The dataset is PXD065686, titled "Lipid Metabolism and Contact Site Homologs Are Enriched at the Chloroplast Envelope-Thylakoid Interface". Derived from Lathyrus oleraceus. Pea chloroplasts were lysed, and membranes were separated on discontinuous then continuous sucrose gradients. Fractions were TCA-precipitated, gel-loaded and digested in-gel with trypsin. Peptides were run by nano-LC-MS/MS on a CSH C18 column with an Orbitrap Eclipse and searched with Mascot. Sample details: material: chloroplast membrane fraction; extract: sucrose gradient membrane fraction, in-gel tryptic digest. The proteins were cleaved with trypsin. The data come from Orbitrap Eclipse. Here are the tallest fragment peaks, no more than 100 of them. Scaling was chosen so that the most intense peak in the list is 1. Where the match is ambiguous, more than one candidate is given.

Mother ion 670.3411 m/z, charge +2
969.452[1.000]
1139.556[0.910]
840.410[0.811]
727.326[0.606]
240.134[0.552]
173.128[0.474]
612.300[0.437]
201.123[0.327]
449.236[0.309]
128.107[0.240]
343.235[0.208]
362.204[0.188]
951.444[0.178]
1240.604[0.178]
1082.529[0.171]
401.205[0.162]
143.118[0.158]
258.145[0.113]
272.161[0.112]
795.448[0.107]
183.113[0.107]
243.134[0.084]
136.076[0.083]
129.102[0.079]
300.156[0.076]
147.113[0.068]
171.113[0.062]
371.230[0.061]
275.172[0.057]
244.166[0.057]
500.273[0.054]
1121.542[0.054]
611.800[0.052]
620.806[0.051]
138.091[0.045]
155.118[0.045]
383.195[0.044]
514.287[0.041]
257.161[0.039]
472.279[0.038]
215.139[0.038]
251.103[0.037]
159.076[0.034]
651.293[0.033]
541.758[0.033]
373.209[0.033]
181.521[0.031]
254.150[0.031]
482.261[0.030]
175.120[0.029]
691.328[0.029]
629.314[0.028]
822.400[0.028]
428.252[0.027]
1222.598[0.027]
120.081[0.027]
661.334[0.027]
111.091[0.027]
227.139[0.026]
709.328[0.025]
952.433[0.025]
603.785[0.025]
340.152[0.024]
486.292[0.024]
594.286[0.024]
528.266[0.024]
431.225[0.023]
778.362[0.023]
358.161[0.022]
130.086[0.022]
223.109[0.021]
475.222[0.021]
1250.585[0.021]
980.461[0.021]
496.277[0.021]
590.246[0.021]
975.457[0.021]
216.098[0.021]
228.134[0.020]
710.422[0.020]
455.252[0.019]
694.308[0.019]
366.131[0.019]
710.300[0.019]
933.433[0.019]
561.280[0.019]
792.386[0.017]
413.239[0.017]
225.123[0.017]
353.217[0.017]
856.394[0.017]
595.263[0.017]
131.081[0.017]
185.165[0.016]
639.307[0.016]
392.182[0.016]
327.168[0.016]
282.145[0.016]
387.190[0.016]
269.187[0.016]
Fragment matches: 147.113 = y1 +K; 275.172 = y2 +Q; 362.204 = y3 +S; 449.236 = y4 +S; 612.300 = y5 +Y; 727.326 = y6 +D; 840.410 = y7 +L; 969.452 = y8 +E; 1082.529 = y9 +L; 1139.556 = y10 +G; 1240.604 = y11 +T; 620.806 = y11++; 201.123 = b2 +VT; 258.145 = b3 +G; 371.230 = b4 +L; 500.273 = b5 +E; 129.102 = y1-H2O; 130.086 = y1-NH3; 257.161 = y2-H2O; 431.225 = y4-H2O; 594.286 = y5-H2O; 710.300 = y6-NH3; 822.400 = y7-H2O; 951.444 = y8-H2O; 952.433 = y8-NH3; 1121.542 = y10-H2O; 561.280 = y10-H2O++; 1222.598 = y11-H2O; 611.800 = y11-H2O++; 183.113 = b2-H2O; 240.134 = b3-H2O; 353.217 = b4-H2O; 482.261 = b5-H2O; 173.128 = a2; 343.235 = a4; 472.279 = a5; 661.334 = p-H2O++; 131.081 = TG-CO internal; 143.118 = GL-CO internal; 159.076 = TG internal; 171.113 = GL internal; 215.139 = LE-CO internal; 216.098 = SQ internal; 223.109 = YS-CO internal; 225.123 = LE-H2O internal; 243.134 = LE internal; 251.103 = YS internal; 254.150 = TGL-H2O internal; 272.161 = TGL internal; 282.145 = GLE-H2O internal; 300.156 = GLE internal; 340.152 = ELD-H2O internal; 358.161 = ELD internal; 366.131 = DYS internal; 392.182 = LDY internal; 401.205 = TGLE internal; 413.239 = GLEL internal; 136.076 = immonium Y
Suggested sequence: VTGLELDYSSQK (99%)
Modified residues: none | Formula: C58H94N14O22 | Calculated mass: 1338.6667 Da | Precursor mass error: +0.7 ppm | Share of listed intensity explained: 86% | Bond coverage: 11 of 11 | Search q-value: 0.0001 | Protein match: Mechanosensitive ion channel protein 2, chloroplastic-like (KIW84_022986, A0A9D4YHN9) | Protein's organism: Pisum sativum